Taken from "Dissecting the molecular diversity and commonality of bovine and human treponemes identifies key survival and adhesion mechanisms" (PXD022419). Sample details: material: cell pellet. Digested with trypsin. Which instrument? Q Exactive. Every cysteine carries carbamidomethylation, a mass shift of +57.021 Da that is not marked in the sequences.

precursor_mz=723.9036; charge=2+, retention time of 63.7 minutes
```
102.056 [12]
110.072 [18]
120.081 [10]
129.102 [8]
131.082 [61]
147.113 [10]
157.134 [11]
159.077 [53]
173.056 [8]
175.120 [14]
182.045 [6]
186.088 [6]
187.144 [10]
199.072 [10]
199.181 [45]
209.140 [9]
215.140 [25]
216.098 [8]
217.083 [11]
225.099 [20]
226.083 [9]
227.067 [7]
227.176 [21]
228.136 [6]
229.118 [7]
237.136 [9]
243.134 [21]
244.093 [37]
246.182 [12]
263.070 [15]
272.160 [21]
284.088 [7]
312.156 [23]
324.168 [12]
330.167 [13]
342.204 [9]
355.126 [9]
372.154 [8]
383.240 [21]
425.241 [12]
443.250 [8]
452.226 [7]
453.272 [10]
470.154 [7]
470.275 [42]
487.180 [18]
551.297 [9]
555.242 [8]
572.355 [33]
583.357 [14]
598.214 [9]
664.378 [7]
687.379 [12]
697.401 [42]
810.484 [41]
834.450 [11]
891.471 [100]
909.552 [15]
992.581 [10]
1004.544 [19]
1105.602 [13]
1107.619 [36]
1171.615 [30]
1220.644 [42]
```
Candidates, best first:
1) ILDTIGFDAVINR, probability 0.99
Molecular formula: C65H107N17O20
Intensity explained: 33%
Bonds covered: 8 of 12
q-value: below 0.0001
Measured neutral mass: 1445.793 Da
Residues the ladder does not order: A9-N12
Assignments: 891.471 (y8); 199.181 (a2); 1220.644 (y11); 572.355 (y5); 312.156 (LDT-H2O internal); 227.176 (b2); 1004.544 (y9); 175.120 (y1); 330.167 (LDT internal); 1105.602 (y10); 687.379 (y6); 425.241 (b4-H2O); 834.450 (y7); 120.081 (imm F); 342.204 (b3); 443.250 (b4)
Probably co-isolated: SALEDGANEIDM(+15.99)VINISHVK (3+), giving 147.113 (y1); 159.077 (b2); 246.182 (y2); 272.160 (b3); 383.240 (y3); 470.275 (y4); 583.357 (y5); 697.401 (y6); 810.484 (y7); 909.552 (y8); 1171.615 (y10)